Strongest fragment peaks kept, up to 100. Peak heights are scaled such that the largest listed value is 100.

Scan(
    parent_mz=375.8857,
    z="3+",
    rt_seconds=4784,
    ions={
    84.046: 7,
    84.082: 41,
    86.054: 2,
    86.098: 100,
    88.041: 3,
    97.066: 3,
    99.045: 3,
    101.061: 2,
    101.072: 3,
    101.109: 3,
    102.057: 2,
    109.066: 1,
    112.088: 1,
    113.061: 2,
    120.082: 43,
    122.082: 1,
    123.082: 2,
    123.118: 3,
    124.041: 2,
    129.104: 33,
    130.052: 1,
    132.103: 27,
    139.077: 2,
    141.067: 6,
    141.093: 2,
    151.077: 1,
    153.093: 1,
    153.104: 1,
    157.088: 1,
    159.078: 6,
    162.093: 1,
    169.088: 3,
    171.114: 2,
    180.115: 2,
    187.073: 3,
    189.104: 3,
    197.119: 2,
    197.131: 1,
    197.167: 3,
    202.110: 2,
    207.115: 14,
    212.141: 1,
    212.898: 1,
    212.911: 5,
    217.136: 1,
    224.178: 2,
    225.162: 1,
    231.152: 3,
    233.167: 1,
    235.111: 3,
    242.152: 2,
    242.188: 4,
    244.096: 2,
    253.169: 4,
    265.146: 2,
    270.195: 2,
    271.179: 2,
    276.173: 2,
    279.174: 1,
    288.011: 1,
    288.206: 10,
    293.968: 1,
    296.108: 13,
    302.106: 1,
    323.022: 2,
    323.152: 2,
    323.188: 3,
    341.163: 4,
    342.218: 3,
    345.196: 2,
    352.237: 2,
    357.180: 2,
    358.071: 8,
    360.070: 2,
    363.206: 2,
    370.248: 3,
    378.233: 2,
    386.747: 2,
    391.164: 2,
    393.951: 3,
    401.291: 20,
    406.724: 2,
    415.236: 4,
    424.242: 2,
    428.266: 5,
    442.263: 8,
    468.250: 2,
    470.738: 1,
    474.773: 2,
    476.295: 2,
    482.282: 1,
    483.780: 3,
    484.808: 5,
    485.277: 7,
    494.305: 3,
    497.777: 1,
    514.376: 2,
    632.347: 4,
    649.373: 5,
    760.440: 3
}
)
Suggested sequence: KLQDFKSFL 99%
Chemical formula: C54H84N12O14; Calculated monoisotopic mass: 1124.6230 Da; Precursor mass error: +10.9 ppm; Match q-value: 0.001; Protein match: Serine hydroxymethyltransferase, mitochondrial (SHMT2, P34897); Protein positions: 464-472; Taxon: Homo sapiens; Measured neutral mass: 1124.635 Da
Peak labels: 84.046: Q-NH3 immonium, 84.082: K-NH3 immonium, 86.098: L/I immonium, 88.041: D immonium, 101.072: Q immonium, 101.109: a1, 120.082: F immonium, 132.103: y1, 224.178: b2-H2O, 225.162: b2-NH3, 242.188: b2, 279.174: y2, 345.196: FKS-H2O internal, 352.237: b3-H2O, 357.180: LQD internal, 363.206: FKS internal, 370.248: b3, 391.164: QDF internal, 415.236: b7-H2O++, 424.242: b7++, 468.250: b4-NH3, 476.295: y4-H2O, 485.277: b4, 494.305: y4, 497.777: b8++, 632.347: b5, 760.440: b6

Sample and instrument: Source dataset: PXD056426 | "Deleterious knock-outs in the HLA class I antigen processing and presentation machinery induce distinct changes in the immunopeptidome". The sample is from Homo sapiens. Conditions of this sample: strain: HAP1; material: cultured cells; extract: HLA class I immunopeptides (W6/32 immunoprecipitation). Sample preparation did not include digestion with a protease. Recorded with HCD fragmentation (instrument: Q Exactive HF).